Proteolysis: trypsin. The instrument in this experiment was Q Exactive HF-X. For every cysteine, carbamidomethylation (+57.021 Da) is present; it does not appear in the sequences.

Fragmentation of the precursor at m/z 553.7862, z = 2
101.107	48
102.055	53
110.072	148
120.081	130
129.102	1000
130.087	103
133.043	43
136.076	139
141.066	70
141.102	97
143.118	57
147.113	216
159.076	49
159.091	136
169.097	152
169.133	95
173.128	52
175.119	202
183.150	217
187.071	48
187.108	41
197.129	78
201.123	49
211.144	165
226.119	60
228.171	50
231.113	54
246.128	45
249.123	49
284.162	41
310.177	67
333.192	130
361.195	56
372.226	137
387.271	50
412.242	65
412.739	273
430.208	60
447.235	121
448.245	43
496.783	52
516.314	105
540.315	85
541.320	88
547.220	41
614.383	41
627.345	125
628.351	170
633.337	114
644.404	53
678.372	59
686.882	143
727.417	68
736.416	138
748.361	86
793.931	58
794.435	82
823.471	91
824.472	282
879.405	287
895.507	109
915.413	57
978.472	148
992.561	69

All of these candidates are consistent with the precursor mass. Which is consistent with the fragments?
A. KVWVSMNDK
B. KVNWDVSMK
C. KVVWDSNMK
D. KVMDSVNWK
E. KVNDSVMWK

The answer is D. Matched b and y ions per candidate: 4 for A, 4 for B, 5 for C, 8 for D and 5 for E.

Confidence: 99%
Assignments: 101.107 is a1 | 129.102 is y1-H2O | 130.087 is y1-NH3 | 147.113 is y1 | 159.091 is W immonium | 211.144 is b2-NH3 | 228.171 is b2 | 333.192 is y2 | 430.208 is y3-NH3 | 447.235 is y3 | 633.337 is y5 | 748.361 is y6 | 879.405 is y7 | 978.472 is y8